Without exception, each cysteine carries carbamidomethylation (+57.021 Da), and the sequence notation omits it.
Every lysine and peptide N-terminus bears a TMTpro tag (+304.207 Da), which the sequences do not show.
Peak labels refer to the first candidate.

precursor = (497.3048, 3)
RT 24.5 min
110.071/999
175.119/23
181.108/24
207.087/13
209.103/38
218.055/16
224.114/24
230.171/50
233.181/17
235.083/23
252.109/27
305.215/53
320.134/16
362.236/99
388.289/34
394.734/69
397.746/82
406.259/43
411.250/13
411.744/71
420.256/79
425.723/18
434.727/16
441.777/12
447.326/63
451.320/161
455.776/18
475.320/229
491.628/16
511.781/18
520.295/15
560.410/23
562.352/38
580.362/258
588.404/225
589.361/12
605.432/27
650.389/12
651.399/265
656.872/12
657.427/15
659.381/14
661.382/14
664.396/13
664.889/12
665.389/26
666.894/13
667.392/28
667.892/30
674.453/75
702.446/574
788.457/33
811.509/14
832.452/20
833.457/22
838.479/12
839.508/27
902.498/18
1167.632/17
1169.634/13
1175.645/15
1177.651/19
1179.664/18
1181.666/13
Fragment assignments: 110.071 [immonium H]; 181.108 [int HA-CO]; 209.103 [int HA]; 224.114 [int NH-CO]; 252.109 [int NH]; 305.215 [whole tag]; 362.236 [b1]; 394.734 [y4²⁺]; 411.250 [b5-H2O²⁺]; 411.744 [b5-NH3²⁺]; 420.256 [b5²⁺]; 447.326 [a2]; 451.320 [y1]; 455.776 [b6²⁺]; 475.320 [b2]; 491.628 [prec-NH3³⁺]; 511.781 [b7-NH3²⁺]; 520.295 [b7²⁺]; 560.410 [a3]; 562.352 [y2-H2O]; 580.362 [y2]; 588.404 [b3]; 651.399 [y3]; 674.453 [a4]; 702.446 [b4]; 788.457 [y4]; 811.509 [a5]; 839.508 [b5]; 902.498 [y5]
Peptide call: GILNHAEK
Probability correct: 0.99
Precursor mass error: +1.1 ppm | Intensity explained: 83% | Species: Homo sapiens

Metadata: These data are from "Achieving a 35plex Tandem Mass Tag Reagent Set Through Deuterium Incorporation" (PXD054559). The biological source of the sample is Homo sapiens. Proteolytic enzyme: trypsin. Fragmentation mode: HCD.